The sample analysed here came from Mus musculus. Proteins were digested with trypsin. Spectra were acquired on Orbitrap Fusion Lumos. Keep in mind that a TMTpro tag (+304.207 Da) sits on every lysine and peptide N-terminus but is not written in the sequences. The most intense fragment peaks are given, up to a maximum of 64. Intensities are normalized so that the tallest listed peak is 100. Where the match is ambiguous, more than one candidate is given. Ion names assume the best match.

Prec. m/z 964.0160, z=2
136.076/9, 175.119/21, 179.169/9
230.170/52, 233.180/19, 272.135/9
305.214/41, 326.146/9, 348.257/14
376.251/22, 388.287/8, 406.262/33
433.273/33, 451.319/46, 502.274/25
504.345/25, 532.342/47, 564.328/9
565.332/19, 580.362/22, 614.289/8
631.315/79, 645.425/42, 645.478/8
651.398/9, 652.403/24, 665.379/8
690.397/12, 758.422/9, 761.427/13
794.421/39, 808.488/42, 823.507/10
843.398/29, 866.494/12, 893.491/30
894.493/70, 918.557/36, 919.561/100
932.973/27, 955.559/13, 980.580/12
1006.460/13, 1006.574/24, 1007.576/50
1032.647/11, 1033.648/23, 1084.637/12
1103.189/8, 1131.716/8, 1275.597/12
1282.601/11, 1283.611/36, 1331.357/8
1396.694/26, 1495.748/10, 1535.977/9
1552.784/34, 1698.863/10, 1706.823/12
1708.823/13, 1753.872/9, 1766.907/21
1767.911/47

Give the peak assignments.
175.119,y(1) +R
502.274,y(5)
631.315,y(6) +E
843.398,y(8) +PD
1006.460,y(9) +Y
1282.601,y(11) +YI
376.251,b(1) +A
433.273,b(2) +G
532.342,b(3) +V
645.425,b(4) +I
808.488,b(5) +Y
1084.637,b(7) +IY
272.135,y(2)-NH3
614.289,y(6)-NH3
348.257,a(1)
504.345,a(3)
136.076,immonium Y
305.214,cleaved tag

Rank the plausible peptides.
{"AGVIYIYPDEAAANR": "99%"}